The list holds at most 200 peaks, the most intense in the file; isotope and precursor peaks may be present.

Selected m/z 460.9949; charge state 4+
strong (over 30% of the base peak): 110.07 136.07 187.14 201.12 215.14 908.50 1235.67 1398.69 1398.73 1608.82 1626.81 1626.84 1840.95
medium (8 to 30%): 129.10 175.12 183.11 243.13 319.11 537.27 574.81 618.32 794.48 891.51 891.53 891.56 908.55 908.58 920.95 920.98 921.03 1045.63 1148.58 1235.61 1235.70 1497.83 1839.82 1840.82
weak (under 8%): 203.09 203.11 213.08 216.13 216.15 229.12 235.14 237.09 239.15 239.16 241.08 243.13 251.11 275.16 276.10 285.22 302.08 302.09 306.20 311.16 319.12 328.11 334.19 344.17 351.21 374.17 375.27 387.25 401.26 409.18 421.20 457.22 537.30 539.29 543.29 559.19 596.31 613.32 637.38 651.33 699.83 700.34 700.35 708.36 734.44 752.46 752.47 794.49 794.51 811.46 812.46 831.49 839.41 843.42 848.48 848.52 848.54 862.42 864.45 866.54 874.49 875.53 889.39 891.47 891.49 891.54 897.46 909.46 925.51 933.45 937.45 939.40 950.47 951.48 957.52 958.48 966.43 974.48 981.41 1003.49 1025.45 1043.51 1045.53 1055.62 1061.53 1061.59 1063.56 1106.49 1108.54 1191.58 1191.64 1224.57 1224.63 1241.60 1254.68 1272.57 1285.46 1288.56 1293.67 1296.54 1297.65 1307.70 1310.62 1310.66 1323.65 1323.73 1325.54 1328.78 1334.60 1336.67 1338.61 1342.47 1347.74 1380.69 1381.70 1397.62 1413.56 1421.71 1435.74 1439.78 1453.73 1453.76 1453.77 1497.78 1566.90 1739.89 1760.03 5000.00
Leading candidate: TLEVYSCHPPRSPAKR
Probability: 0.99
Not ruled out: none
Theoretical neutral mass: 1839.9414 Da; Precursor mass error: +4.9 ppm; Matched intensity: 51%; From protein: Interleukin-21 receptor (IL21R, Q9HBE5); Protein positions: 313-328; Protein's organism: Homo sapiens; Precursor neutral mass: 1839.950 Da; Stretches of unproven order: P10-K15
Assigned peaks: 1398.69 is y12 | 1608.82 is y14-H2O | 187.14 is a2 | 1840.95 is p | 1235.67 is y11 | 201.12 is EV-CO internal | 215.14 is b2 | 136.07 is imm. Y | 110.07 is imm. H | 1626.81 is y14 | 618.32 is y11^2+ | 908.55 is y8 | 891.51 is y8-NH3 | 175.12 is y1 | 920.98 is p^2+ | 574.81 is y10^2+ | 794.48 is y7-NH3 | 243.13 is LE internal | 1148.58 is y10 | 1045.63 is y9 | 1497.78 is y13 | 1381.70 is y12-NH3 | 1380.69 is y12-H2O | 251.11 is YS internal | 328.11 is SCH internal | 216.13 is b2 iso1 | 637.38 is PRSPAK internal | 229.12 is EV internal | 344.17 is b3 | 351.21 is PPR internal | 811.46 is y7 | 812.46 is y7 iso1 | 1739.89 is y15 | 933.45 is b8

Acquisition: Derived from Homo sapiens. HLA-DQ affinity purification with SPVL3 antibody from cell pellets, acid elution, offline C18 RP-HPLC fractionation at pH 2 (2-min fractions), with iRT peptides added; nanoLC C18 gradient, TripleTOF 5600, positive mode IDA with CID. Proteolytic digestion was not part of the sample preparation. Measured on TripleTOF 5600.